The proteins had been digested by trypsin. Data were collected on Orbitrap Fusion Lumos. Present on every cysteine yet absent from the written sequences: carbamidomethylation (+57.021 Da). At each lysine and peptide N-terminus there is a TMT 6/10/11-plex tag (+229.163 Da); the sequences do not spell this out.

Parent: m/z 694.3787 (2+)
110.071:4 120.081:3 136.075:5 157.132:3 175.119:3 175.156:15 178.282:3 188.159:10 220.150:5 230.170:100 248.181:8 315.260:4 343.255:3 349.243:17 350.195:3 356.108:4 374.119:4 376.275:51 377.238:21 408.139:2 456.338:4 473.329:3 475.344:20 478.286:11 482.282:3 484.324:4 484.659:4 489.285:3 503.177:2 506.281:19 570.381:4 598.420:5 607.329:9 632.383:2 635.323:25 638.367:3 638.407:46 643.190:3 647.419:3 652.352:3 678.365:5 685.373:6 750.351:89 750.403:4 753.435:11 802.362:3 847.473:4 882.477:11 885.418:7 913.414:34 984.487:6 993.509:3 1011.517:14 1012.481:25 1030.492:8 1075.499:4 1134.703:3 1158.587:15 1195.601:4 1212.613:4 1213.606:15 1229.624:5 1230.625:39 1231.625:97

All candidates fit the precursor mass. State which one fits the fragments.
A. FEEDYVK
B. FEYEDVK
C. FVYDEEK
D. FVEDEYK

The answer is A. Matches (b and y ions) = 12 for A, 8 for B, 4 for C and 4 for D.

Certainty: 99%
Explained peaks: y1 at 376.275, y2 at 475.344, y3 at 638.407, y4 at 753.435, y5 at 882.477, y6 at 1011.517, b1 at 377.238, b2 at 506.281, b3 at 635.323, b4 at 750.351, b5 at 913.414, b6 at 1012.481, y6-H2O at 993.509, a1 at 349.243, a2 at 478.286, a3 at 607.329, a5 at 885.418, a6 at 984.487, precursor-H2O++ at 685.373, internal-EED-H2O at 356.108, internal-EED at 374.119, internal-EDY at 408.139, imm F at 120.081, imm Y at 136.075, whole tag at 230.170